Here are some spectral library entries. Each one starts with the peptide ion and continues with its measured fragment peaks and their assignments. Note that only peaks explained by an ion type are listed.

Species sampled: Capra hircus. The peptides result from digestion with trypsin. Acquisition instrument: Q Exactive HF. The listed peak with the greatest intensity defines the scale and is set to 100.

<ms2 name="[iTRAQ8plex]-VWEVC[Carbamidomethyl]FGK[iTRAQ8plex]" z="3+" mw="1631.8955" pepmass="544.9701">
<peak_mz>102.055 133.043 159.091 260.106 305.210 376.283 404.277 451.314 508.336 562.363 590.352 655.405 691.403 719.400 815.435 818.470</peak_mz>
<intensity>20 45 22 4 22 9 100 21 57 11 37 23 10 70 8 15</intensity>
<ann>"imm(E)" "imm(C(cam))" "imm(W)" "int. VC[Carbamidomethyl]" "tag ion" "a1" "b1" "y1" "y2" "a2" "b2" "y3" "a3" "b3" "y4" "b4"</ann>
</ms2>
Match confidence: secure

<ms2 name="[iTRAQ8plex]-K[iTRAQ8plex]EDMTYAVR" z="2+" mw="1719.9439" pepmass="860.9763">
<peak_mz>112.087 136.076 158.093 175.119 257.162 345.224 598.828 607.341 609.327 737.506 740.376 855.401 966.446 981.579 984.450</peak_mz>
<intensity>12 20 16 100 19 15 15 14 10 18 84 14 13 16 17</intensity>
<ann>"imm(R-NH3)" "imm(Y)" "y1-NH3" "y1" "y2-NH3" "y3" "b5-NH3^2" "b5^2" "y5" "b1" "y6" "y7" "y8-H2O" "b3" "y8"</ann>
</ms2>
Match confidence: secure

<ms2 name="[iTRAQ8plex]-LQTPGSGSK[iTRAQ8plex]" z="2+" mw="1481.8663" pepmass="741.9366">
<peak_mz>155.081 305.210 390.299 418.293 451.316 518.357 538.348 546.352 595.371 619.409 629.390 647.402 682.401 739.425 836.473 937.523</peak_mz>
<intensity>7 41 20 100 27 17 11 87 12 11 30 36 11 15 98 17</intensity>
<ann>"int. PG" "tag ion" "a1" "b1" "y1" "a2" "y2" "b2" "y3" "a3" "b3-H2O" "b3" "y4" "y5" "y6" "y7"</ann>
</ms2>
Match confidence: secure

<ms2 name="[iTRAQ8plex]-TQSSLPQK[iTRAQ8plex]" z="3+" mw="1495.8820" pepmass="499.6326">
<peak_mz>101.071 305.212 330.205 338.717 406.257 451.314 516.304 534.319 561.362 562.348 579.375 593.351 603.338 621.349 676.426 680.383 690.369 708.381</peak_mz>
<intensity>32 26 17 44 45 100 7 31 10 47 33 8 32 28 59 20 73 39</intensity>
<ann>"imm(Q)" "tag ion" "y3-NH3^2" "y3^2" "b1" "y1" "b2-H2O" "b2" "y2-H2O" "y2-NH3" "y2" "a3" "b3-H2O" "b3" "y3" "a4" "b4-H2O" "b4"</ann>
</ms2>
Match confidence: secure

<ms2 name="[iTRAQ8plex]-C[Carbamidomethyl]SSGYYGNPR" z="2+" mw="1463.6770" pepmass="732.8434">
<peak_mz>136.076 175.119 255.146 272.174 369.188 443.238 465.239 606.297 696.320 769.361 826.378 859.389 913.406 1000.449</peak_mz>
<intensity>56 36 100 41 21 24 21 33 21 18 22 22 38 65</intensity>
<ann>"imm(Y)" "y1" "y2-NH3" "y2" "y3-NH3" "y4" "b1" "y5" "b4" "y6" "y7" "b5" "y8" "y9"</ann>
</ms2>
Match confidence: secure

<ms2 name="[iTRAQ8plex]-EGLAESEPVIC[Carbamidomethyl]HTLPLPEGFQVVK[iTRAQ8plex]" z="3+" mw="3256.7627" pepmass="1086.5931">
<peak_mz>110.071 169.134 197.129 211.144 298.098 305.209 434.250 451.315 470.241 491.271 550.382 576.363 604.356 649.453 675.397 804.436 855.434 855.928 864.440 891.463 1002.494 1020.515 1207.688 1216.640 1329.710 1417.838 1489.756</peak_mz>
<intensity>94 16 16 12 21 11 45 39 12 18 12 13 33 13 17 40 20 24 13 27 15 100 32 41 21 13 17</intensity>
<ann>"imm(H)" "int. PV-CO" "int. PV" "int. LP" "int. C[Carbamidomethyl]H" "tag ion" "b1" "y1" "int. PVIC[Carbamidomethyl]" "b2" "y2" "a3" "b3" "y3" "b4" "b5" "b13-H2O^2" "b13-H2O^2 13C" "b13^2" "b6" "b7-H2O" "b7" "y8" "b9" "b10" "y10" "b11"</ann>
</ms2>
Match confidence: secure